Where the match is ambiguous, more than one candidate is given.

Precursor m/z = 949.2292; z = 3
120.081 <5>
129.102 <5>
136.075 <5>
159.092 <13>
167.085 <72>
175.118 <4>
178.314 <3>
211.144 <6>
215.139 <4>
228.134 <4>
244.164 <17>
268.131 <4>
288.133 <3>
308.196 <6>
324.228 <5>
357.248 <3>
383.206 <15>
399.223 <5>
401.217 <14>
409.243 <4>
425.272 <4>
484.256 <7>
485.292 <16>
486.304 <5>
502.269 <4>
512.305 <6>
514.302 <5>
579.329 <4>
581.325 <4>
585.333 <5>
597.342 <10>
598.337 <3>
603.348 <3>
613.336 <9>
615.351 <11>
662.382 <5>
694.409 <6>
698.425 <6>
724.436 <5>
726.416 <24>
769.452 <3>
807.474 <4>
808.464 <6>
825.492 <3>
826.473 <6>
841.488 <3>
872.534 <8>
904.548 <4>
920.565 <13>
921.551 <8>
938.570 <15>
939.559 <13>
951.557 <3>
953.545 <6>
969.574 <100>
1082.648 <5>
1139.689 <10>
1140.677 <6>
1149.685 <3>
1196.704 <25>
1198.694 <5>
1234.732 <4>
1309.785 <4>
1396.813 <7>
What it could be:
1) LTWLTPLIPSTLLSLGGLPPLTGFLPK: 0.99
Elemental formula: C139H225N29O34 | Theoretical neutral mass: 2844.6769 Da | Bonds covered: 16 of 26 | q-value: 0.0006 | From protein: NADH-ubiquinone oxidoreductase chain 2 (MT-ND2, P03891) | Residues: 237-263 | Species: Homo sapiens
Labelled peaks:
mz,ion
969.574,y9
1196.704,y12
244.164,y2
485.292,y9^2
383.206,b3-H2O
938.570,b8
401.217,b3
159.092,immonium W
920.565,b8-H2O
615.351,b5
597.342,b5-H2O
1139.689,y11
613.336,int. PPLTGF
872.534,y8
1396.813,y14
211.144,int. PL
308.196,int. LPP
512.305,int. PSTLL
662.382,y6
399.223,int. IPST
514.302,b4
129.102,y1-H2O
1082.648,y10
324.228,int. PLI
486.304,y4-H2O
120.081,immonium F
228.134,int. LGG
807.474,b7-H2O
215.139,b2
502.269,int. TWLT
409.243,int. PPLT
1309.785,y13
425.272,int. LTPL
357.248,y3
288.133,int. TW
951.557,y9-H2O
825.492,b7

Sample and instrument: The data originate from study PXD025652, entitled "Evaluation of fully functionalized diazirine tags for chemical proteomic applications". Material from Homo sapiens was analysed. Digestion was done with trypsin. Recorded with HCD fragmentation (instrument: Orbitrap Fusion Lumos).